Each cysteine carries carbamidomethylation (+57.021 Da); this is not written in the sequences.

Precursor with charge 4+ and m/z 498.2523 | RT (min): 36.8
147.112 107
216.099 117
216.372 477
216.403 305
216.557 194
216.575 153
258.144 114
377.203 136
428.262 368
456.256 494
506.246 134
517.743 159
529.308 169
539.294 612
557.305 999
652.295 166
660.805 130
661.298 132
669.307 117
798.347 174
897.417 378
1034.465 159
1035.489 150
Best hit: ERGITINTAHVEYETEK (0.99)
Modified residues: none | Error: -0.1 ppm | Explained intensity: 73% | Bond coverage: 10 of 16 | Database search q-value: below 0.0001 | From protein: Elongation factor Tu (tuf, P72483) | Protein positions: 61-77 | Organism: Streptococcus mutans | Precursor neutral mass: 1988.980 Da
Fragment matches: 147.112 = y1 | 216.099 = NT internal | 258.144 = y2-H2O | 377.203 = y3 | 428.262 = a4 | 456.256 = b4 | 506.246 = y4 | 517.743 = y8++ | 529.308 = a5 | 539.294 = b5-H2O | 557.305 = b5 | 660.805 = y11++ | 669.307 = y5 | 798.347 = y6 | 897.417 = y7 | 1034.465 = y8

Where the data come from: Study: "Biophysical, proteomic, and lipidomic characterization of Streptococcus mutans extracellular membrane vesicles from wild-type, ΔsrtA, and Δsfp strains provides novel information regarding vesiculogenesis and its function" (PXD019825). Sample species: Streptococcus mutans serotype C. Experimental condition: material: cytoplasmic membrane; medium: Terleckyj defined medium; genotype: sfp deletion. Digestion enzyme: trypsin. The instrument in this experiment was Q Exactive HF.